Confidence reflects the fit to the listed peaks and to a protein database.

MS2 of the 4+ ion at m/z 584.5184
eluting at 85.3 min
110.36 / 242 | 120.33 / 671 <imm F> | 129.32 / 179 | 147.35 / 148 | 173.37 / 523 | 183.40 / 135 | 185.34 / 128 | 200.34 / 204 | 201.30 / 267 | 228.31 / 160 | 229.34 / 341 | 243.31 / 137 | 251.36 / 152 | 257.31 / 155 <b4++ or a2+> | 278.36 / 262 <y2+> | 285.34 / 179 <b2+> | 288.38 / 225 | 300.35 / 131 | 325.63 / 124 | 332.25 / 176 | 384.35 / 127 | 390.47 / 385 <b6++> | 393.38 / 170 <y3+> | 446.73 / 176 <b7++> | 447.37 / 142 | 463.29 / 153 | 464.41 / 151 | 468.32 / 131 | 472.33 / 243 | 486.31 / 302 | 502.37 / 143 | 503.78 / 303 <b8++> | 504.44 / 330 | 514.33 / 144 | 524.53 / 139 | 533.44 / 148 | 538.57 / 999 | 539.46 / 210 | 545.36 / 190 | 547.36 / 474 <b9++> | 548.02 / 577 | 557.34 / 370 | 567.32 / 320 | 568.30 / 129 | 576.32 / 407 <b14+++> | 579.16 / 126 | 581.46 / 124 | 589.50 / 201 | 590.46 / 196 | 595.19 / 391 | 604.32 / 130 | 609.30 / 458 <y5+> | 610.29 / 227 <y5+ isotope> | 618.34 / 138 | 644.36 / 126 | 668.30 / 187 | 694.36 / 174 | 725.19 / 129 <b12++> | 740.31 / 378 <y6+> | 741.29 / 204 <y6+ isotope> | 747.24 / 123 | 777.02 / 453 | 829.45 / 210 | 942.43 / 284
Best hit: HFIDHEINSIQNFMSEDMK [0.99]
Formula: C101H151N27O33S2 | Calculated monoisotopic mass: 2334.0409 Da | Backbone bonds with an ion: 10 of 18 | Measured neutral mass: 2334.044 Da | Order not shown by the fragments: H1-F2, I3-E6, I10-N12, S15-E16, M18-K19

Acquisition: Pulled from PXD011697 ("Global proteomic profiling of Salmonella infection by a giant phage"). The biological source of the sample is Salmonella phage SPN3US. The sample: material: cells; medium: M9CA medium with glucose. The proteins had been digested by trypsin. Acquisition instrument: Orbitrap Fusion Lumos. Fragments were measured at unit resolution, so match them within 0.5 m/z.